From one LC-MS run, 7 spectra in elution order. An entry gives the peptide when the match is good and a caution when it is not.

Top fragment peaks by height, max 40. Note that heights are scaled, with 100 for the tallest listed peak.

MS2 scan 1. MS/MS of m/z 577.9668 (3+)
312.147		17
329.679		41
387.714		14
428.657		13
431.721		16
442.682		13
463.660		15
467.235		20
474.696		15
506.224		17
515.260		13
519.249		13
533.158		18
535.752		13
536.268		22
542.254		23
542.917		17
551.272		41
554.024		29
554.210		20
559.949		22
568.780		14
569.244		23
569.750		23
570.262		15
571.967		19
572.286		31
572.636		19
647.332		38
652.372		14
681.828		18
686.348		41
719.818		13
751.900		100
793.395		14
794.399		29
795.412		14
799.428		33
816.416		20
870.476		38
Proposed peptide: ASREEILAQSKENEK
Est. probability: 90%
Identified fragments:
312.147		17 "?"
329.679		41 "?"
387.714		14 "?"
428.657		13 "?"
431.721		16 "y7^2+"
442.682		13 "?"
463.660		15 "?"
467.235		20 "y8^2+"
474.696		15 "?"
506.224		17 "?"
515.260		13 "y9-NH3^2+"
519.249		13 "y4"
533.158		18 "?"
535.752		13 "?"
536.268		22 "?"
542.254		23 "?"
542.917		17 "?"
551.272		41 "?"
554.024		29 "?"
554.210		20 "?"
559.949		22 "?"
568.780		14 "?"
569.244		23 "?"
569.750		23 "?"
570.262		15 "?"
571.967		19 "precursor-H2O^3+"
572.286		31 "precursor-NH3^3+"
572.636		19 "?"
647.332		38 "y5"
652.372		14 "?"
681.828		18 "?"
686.348		41 "b6"
719.818		13 "?"
751.900		100 "?"
793.395		14 "b14^2+"
794.399		29 "?"
795.412		14 "?"
799.428		33 "b7"
816.416		20 "?"
870.476		38 "b8"

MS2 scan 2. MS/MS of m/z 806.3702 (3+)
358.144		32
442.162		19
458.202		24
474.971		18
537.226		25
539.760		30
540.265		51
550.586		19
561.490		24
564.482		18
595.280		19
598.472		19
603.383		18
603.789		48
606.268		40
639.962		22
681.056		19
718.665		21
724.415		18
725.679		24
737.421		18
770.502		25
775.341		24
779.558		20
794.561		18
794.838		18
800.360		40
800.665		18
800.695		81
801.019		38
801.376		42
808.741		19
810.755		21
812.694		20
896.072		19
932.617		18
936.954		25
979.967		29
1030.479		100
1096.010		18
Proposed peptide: NGGETSEM[Oxidation]YLIQPEDSSKPYR
Est. probability: 60%
Also possible: anything else, 40%
Identified fragments:
358.144		32 "?"
442.162		19 "b5-NH3"
458.202		24 "?"
474.971		18 "?"
537.226		25 "?"
539.760		30 "y9^2+"
540.265		51 "?"
550.586		19 "?"
561.490		24 "?"
564.482		18 "?"
595.280		19 "y10-NH3^2+"
598.472		19 "?"
603.383		18 "?"
603.789		48 "y10^2+"
606.268		40 "?"
639.962		22 "?"
681.056		19 "?"
718.665		21 "?"
724.415		18 "?"
725.679		24 "?"
737.421		18 "?"
770.502		25 "?"
775.341		24 "?"
779.558		20 "?"
794.561		18 "?"
794.838		18 "?"
800.360		40 "precursor-H2O^3+"
800.665		18 "?"
800.695		81 "precursor-NH3^3+"
801.019		38 "?"
801.376		42 "?"
808.741		19 "?"
810.755		21 "?"
812.694		20 "?"
896.072		19 "?"
932.617		18 "?"
936.954		25 "?"
979.967		29 "y16^2+"
1030.479		100 "y17^2+"
1096.010		18 "?"

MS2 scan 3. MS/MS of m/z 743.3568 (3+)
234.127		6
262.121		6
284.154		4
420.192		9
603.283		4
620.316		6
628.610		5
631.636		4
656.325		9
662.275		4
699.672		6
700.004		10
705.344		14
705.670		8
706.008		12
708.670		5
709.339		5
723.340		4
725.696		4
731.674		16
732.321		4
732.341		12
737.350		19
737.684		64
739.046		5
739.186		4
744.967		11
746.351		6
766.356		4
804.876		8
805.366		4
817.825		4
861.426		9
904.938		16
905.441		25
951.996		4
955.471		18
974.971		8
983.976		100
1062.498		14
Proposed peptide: NFGTSLYSM[Oxidation]IKGDTSGDYKK
Est. probability: 90%
Identified fragments:
234.127		6 "a2"
262.121		6 "b2"
284.154		4 "?"
420.192		9 "b4"
603.283		4 "b6-NH3"
620.316		6 "?"
628.610		5 "?"
631.636		4 "?"
656.325		9 "?"
662.275		4 "?"
699.672		6 "?"
700.004		10 "?"
705.344		14 "y19^3+"
705.670		8 "?"
706.008		12 "?"
708.670		5 "?"
709.339		5 "?"
723.340		4 "y13^2+"
725.696		4 "?"
731.674		16 "?"
732.321		4 "?"
732.341		12 "?"
737.350		19 "precursor-H2O^3+"
737.684		64 "precursor-NH3^3+"
739.046		5 "?"
739.186		4 "?"
744.967		11 "?"
746.351		6 "?"
766.356		4 "b14^2+"
804.876		8 "y14^2+"
805.366		4 "?"
817.825		4 "?"
861.426		9 "y15^2+"
904.938		16 "y16^2+"
905.441		25 "y16^2+ iso1"
951.996		4 "?"
955.471		18 "y17^2+"
974.971		8 "y18-H2O^2+"
983.976		100 "y18^2+"
1062.498		14 "?"

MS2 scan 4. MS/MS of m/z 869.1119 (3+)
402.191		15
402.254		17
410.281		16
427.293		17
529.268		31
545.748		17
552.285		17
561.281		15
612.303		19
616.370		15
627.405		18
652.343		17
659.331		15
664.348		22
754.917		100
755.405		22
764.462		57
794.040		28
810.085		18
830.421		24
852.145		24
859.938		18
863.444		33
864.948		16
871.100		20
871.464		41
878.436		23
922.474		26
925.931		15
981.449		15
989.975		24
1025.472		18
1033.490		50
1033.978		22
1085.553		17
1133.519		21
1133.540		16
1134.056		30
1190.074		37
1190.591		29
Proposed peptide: LLISLSQGNRDESTNVDM[Oxidation]TLVQR
Est. probability: 90%
Identified fragments:
402.191		15 "?"
402.254		17 "y3"
410.281		16 "?"
427.293		17 "b4"
529.268		31 "?"
545.748		17 "?"
552.285		17 "?"
561.281		15 "?"
612.303		19 "?"
616.370		15 "y5"
627.405		18 "b6"
652.343		17 "?"
659.331		15 "?"
664.348		22 "?"
754.917		100 "?"
755.405		22 "?"
764.462		57 "?"
794.040		28 "?"
810.085		18 "?"
830.421		24 "?"
852.145		24 "?"
859.938		18 "?"
863.444		33 "precursor-NH3^3+"
864.948		16 "?"
871.100		20 "?"
871.464		41 "?"
878.436		23 "y7"
922.474		26 "?"
925.931		15 "y16^2+"
981.449		15 "y17-NH3^2+"
989.975		24 "y17^2+"
1025.472		18 "?"
1033.490		50 "y18^2+"
1033.978		22 "?"
1085.553		17 "?"
1133.519		21 "?"
1133.540		16 "y20^2+"
1134.056		30 "?"
1190.074		37 "y21^2+"
1190.591		29 "?"

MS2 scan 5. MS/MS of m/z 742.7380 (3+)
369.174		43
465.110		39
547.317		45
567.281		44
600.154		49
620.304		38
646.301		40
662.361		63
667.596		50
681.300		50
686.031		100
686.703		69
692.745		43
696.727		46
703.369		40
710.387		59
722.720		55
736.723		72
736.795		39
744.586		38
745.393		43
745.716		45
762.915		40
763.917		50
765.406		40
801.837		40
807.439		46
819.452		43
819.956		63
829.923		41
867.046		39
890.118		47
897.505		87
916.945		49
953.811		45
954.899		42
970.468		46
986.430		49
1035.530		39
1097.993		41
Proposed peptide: VADFGVLHRNELSGALTGLTR
Est. probability: 60%
Also possible: anything else, 40%
Identified fragments:
369.174		43 "?"
465.110		39 "?"
547.317		45 "y5"
567.281		44 "?"
600.154		49 "?"
620.304		38 "?"
646.301		40 "?"
662.361		63 "?"
667.596		50 "?"
681.300		50 "?"
686.031		100 "?"
686.703		69 "?"
692.745		43 "?"
696.727		46 "?"
703.369		40 "?"
710.387		59 "?"
722.720		55 "?"
736.723		72 "precursor-H2O^3+"
736.795		39 "?"
744.586		38 "?"
745.393		43 "?"
745.716		45 "?"
762.915		40 "y14^2+"
763.917		50 "?"
765.406		40 "?"
801.837		40 "?"
807.439		46 "?"
819.452		43 "y15^2+"
819.956		63 "y15^2+ iso1"
829.923		41 "?"
867.046		39 "?"
890.118		47 "?"
897.505		87 "y17^2+"
916.945		49 "?"
953.811		45 "?"
954.899		42 "?"
970.468		46 "?"
986.430		49 "?"
1035.530		39 "?"
1097.993		41 "?"

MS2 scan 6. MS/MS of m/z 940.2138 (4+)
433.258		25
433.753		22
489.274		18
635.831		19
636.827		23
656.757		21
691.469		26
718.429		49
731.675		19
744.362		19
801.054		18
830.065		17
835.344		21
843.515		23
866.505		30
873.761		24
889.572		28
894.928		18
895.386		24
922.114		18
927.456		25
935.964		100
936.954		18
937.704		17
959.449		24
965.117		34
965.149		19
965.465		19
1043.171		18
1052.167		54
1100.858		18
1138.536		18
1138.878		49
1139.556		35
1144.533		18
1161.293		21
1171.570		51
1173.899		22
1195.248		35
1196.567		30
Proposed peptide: KNEAAINEIM[Oxidation]EDLDTNVDKQLSFEEFIM[Oxidation]LVAR
Est. probability: 90%
Identified fragments:
433.258		25 "y7^2+"
433.753		22 "?"
489.274		18 "?"
635.831		19 "y10^2+"
636.827		23 "?"
656.757		21 "?"
691.469		26 "?"
718.429		49 "y6"
731.675		19 "?"
744.362		19 "b13^2+"
801.054		18 "b21^3+"
830.065		17 "b22^3+"
835.344		21 "?"
843.515		23 "?"
866.505		30 "?"
873.761		24 "?"
889.572		28 "?"
894.928		18 "?"
895.386		24 "?"
922.114		18 "b24^3+"
927.456		25 "?"
935.964		100 "precursor-NH3^4+"
936.954		18 "?"
937.704		17 "?"
959.449		24 "?"
965.117		34 "b25^3+"
965.149		19 "?"
965.465		19 "?"
1043.171		18 "?"
1052.167		54 "?"
1100.858		18 "b28^3+"
1138.536		18 "b29^3+"
1138.878		49 "b29^3+ iso1"
1139.556		35 "?"
1144.533		18 "b20^2+"
1161.293		21 "?"
1171.570		51 "b30^3+"
1173.899		22 "?"
1195.248		35 "b31^3+"
1196.567		30 "?"

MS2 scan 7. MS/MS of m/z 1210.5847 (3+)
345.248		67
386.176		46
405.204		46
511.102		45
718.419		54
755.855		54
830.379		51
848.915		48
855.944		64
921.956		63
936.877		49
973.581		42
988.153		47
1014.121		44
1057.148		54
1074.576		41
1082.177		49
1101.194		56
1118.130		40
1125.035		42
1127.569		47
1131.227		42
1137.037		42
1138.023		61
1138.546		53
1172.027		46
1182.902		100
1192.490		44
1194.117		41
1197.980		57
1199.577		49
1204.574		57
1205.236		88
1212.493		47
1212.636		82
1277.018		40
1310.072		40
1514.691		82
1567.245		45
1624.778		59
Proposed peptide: NEAAINEIM[Oxidation]EDLDTNVDKQLSFEEFIM[Oxidation]LVAR
Est. probability: 60%
Also possible: anything else, 40%
Identified fragments:
345.248		67 "?"
386.176		46 "?"
405.204		46 "?"
511.102		45 "?"
718.419		54 "y6"
755.855		54 "?"
830.379		51 "?"
848.915		48 "?"
855.944		64 "?"
921.956		63 "?"
936.877		49 "?"
973.581		42 "?"
988.153		47 "?"
1014.121		44 "?"
1057.148		54 "?"
1074.576		41 "?"
1082.177		49 "?"
1101.194		56 "?"
1118.130		40 "?"
1125.035		42 "?"
1127.569		47 "y19-NH3^2+"
1131.227		42 "?"
1137.037		42 "b20^2+"
1138.023		61 "?"
1138.546		53 "?"
1172.027		46 "b21-NH3^2+"
1182.902		100 "?"
1192.490		44 "?"
1194.117		41 "?"
1197.980		57 "?"
1199.577		49 "?"
1204.574		57 "precursor-H2O^3+"
1205.236		88 "?"
1212.493		47 "?"
1212.636		82 "?"
1277.018		40 "?"
1310.072		40 "b23-NH3^2+"
1514.691		82 "?"
1567.245		45 "?"
1624.778		59 "?"

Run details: Source organism: Bos taurus. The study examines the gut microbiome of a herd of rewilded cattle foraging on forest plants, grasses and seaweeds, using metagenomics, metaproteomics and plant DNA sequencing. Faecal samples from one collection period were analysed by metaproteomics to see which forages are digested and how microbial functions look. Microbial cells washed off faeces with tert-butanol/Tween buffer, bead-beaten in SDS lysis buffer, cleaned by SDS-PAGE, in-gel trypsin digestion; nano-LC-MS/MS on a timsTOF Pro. Sample conditions: material: feces; setting: rewilded free-ranging herd, forest and coastal foraging; extract: microbial cell protein, in-gel tryptic digest. The protease used was trypsin. Data acquired on timsTOF Pro.